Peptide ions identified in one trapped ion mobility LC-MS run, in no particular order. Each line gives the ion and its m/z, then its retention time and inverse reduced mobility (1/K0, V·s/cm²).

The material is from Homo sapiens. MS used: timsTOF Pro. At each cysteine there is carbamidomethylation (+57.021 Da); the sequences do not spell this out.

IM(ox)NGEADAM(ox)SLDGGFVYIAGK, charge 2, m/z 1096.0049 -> 1/K0 1.227, RT 68.8 min
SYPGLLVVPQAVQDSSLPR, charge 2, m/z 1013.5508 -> 1/K0 1.184, RT 81.2 min
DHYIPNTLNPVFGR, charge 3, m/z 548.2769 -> 1/K0 0.844, RT 62.2 min
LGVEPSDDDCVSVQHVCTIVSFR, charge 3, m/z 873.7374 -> 1/K0 0.978, RT 70.3 min
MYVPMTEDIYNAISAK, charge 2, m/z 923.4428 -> 1/K0 1.133, RT 83.4 min
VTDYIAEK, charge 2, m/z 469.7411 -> 1/K0 0.812, RT 28.1 min
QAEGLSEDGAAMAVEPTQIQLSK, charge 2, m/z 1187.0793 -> 1/K0 1.265, RT 66.2 min
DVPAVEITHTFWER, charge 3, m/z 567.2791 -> 1/K0 0.806, RT 73.9 min
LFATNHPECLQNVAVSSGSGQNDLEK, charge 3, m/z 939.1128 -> 1/K0 1.025, RT 53.2 min
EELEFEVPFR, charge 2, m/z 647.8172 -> 1/K0 0.940, RT 75.4 min
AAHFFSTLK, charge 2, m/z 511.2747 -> 1/K0 0.877, RT 35.6 min
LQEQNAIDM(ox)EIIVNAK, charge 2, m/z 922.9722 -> 1/K0 1.129, RT 57.5 min
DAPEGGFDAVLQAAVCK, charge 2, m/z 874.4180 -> 1/K0 1.088, RT 79.7 min
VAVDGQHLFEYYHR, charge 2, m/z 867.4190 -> 1/K0 1.148, RT 49.9 min
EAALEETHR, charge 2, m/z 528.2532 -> 1/K0 0.850, RT 13.2 min
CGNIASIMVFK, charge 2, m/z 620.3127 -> 1/K0 0.940, RT 67.6 min
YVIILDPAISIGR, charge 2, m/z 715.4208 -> 1/K0 0.993, RT 85.9 min
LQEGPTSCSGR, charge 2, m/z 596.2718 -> 1/K0 0.881, RT 18.0 min
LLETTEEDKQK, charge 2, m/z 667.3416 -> 1/K0 1.000, RT 19.2 min
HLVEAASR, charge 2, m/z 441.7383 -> 1/K0 0.807, RT 7.4 min
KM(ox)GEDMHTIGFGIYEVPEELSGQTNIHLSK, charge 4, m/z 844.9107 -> 1/K0 1.047, RT 74.1 min
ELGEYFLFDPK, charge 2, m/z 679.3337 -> 1/K0 0.965, RT 80.3 min
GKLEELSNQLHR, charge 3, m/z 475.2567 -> 1/K0 0.777, RT 34.5 min
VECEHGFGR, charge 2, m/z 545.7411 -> 1/K0 0.860, RT 17.2 min
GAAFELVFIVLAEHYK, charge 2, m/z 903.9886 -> 1/K0 1.204, RT 103.3 min
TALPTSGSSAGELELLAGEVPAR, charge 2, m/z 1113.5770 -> 1/K0 1.220, RT 79.4 min
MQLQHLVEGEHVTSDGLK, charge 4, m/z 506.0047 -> 1/K0 0.866, RT 48.9 min
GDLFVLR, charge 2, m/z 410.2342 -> 1/K0 0.778, RT 52.6 min
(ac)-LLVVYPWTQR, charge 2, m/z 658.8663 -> 1/K0 0.962, RT 95.7 min
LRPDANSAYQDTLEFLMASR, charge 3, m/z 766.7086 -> 1/K0 0.919, RT 84.8 min
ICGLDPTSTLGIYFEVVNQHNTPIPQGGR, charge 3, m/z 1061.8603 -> 1/K0 1.063, RT 95.9 min
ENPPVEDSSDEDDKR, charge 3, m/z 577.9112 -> 1/K0 0.882, RT 20.0 min
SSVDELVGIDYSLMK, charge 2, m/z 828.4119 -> 1/K0 1.084, RT 83.0 min
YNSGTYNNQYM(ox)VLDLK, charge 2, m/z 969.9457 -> 1/K0 1.168, RT 57.3 min
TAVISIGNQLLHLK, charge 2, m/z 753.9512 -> 1/K0 1.112, RT 71.2 min
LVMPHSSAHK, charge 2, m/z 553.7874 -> 1/K0 0.880, RT 13.6 min
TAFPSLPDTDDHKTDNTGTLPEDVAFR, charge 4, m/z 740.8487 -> 1/K0 0.947, RT 67.9 min
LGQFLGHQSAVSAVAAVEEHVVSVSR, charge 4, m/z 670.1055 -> 1/K0 0.951, RT 77.6 min
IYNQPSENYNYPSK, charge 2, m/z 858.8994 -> 1/K0 1.079, RT 36.2 min
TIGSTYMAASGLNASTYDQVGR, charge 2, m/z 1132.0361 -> 1/K0 1.236, RT 62.6 min
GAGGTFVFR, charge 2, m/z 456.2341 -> 1/K0 0.797, RT 42.7 min
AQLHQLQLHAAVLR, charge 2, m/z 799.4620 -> 1/K0 1.095, RT 42.3 min
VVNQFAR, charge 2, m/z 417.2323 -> 1/K0 0.776, RT 21.6 min
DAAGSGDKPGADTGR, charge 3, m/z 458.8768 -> 1/K0 0.760, RT 10.9 min
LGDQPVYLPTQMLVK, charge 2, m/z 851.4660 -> 1/K0 1.097, RT 78.2 min
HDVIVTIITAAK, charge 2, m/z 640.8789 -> 1/K0 0.961, RT 60.3 min
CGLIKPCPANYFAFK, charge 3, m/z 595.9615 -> 1/K0 0.892, RT 63.9 min
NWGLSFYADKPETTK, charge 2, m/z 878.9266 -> 1/K0 1.154, RT 56.7 min
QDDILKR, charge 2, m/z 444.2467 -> 1/K0 0.796, RT 17.9 min
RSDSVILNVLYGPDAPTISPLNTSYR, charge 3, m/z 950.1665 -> 1/K0 1.015, RT 89.6 min
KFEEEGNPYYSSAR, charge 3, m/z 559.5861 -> 1/K0 0.800, RT 31.6 min
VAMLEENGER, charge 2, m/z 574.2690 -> 1/K0 0.878, RT 30.9 min
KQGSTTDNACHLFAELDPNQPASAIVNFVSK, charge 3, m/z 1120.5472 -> 1/K0 1.123, RT 86.9 min